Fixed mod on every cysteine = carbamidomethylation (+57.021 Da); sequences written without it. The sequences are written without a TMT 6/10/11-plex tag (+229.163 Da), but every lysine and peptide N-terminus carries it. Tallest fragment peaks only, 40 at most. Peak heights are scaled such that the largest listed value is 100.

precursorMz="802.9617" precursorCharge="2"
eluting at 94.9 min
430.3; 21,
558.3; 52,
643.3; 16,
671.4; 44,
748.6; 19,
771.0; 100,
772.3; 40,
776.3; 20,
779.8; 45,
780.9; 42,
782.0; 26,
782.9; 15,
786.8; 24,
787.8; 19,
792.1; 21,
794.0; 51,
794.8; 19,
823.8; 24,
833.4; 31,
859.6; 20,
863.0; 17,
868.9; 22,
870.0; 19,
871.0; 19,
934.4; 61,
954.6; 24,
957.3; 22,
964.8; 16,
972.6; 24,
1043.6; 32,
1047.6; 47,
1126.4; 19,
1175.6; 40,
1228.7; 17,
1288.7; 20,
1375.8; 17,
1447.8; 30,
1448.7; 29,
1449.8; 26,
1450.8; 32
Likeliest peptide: SLQITSIANATTR (0.99)
Calculated monoisotopic mass: 1603.9096 Da
Error: -0.5 ppm
Organism: Homo sapiens
Precursor neutral mass: 1603.909 Da
Specificity: one end was not made by the enzyme
Residues whose order the peaks leave open: S6-I7, N9-A10, T11-R13
Interpreted peaks: b2 = 430.3, b3 = 558.3, b4 = 671.4, b5 = 772.3, parent-H2O++ = 794.0, y8 = 833.4, y9 = 934.4, b7-H2O = 954.6, b7 = 972.6, b8 = 1043.6, y10 = 1047.6, y11 = 1175.6, b10 = 1228.7, y12 = 1288.7

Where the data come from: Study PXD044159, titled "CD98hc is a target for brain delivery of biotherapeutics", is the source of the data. Material from Homo sapiens was analysed. The peptides result from digestion with trypsin. Note that the data were acquired on Orbitrap Fusion with CID fragmentation. Fragment tolerance: 0.5 m/z.